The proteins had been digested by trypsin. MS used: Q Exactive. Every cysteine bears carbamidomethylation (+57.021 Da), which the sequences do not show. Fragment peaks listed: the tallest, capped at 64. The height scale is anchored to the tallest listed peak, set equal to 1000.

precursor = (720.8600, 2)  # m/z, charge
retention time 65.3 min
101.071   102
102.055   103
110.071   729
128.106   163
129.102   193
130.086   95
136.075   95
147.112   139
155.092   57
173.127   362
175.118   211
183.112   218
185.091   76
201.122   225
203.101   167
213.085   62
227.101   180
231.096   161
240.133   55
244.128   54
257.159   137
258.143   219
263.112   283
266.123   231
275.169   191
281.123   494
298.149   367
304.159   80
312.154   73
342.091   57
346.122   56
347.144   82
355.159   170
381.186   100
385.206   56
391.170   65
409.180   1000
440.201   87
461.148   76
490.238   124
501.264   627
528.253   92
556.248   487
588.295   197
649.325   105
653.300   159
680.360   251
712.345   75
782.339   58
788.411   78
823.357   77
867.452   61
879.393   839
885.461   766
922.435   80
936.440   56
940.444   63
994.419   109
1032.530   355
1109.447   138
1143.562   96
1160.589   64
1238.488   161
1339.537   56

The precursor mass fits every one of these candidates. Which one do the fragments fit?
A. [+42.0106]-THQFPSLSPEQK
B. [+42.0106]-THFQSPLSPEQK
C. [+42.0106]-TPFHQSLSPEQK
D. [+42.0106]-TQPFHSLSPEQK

Candidate A, [+42.0106]-THQFPSLSPEQK. Match counts for b and y ions: 14 for A, 10 for B, 8 for C and 8 for D.

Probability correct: 99%
Labelled peaks: imm(Q) = 101.071, imm(E) = 102.055, imm(H) = 110.071, y1-H2O+ = 129.102, y1-NH3+ = 130.086, y1+ = 147.112, internal SL-CO = 173.127, internal SL-H2O = 183.112, internal PS = 185.091, internal SL = 201.122, internal PE = 227.101, y2-H2O+ = 257.159, y2-NH3+ = 258.143, b2-H2O+ = 263.112, internal HQ = 266.123, y2+ = 275.169, b2+ = 281.123, internal PEQ = 355.159, a3+ = 381.186, internal PSLS = 385.206, b3-H2O+ = 391.170, b3+ = 409.180, y4+ = 501.264, a4+ = 528.253, b4+ = 556.248, y5+ = 588.295, y11++ = 649.325, b5+ = 653.300, p-NH3++ = 712.345, y7+ = 788.411, y8-H2O+ = 867.452, y8+ = 885.461, b8-H2O+ = 922.435, b8+ = 940.444, y9+ = 1032.530, y10-NH3+ = 1143.562, y10+ = 1160.589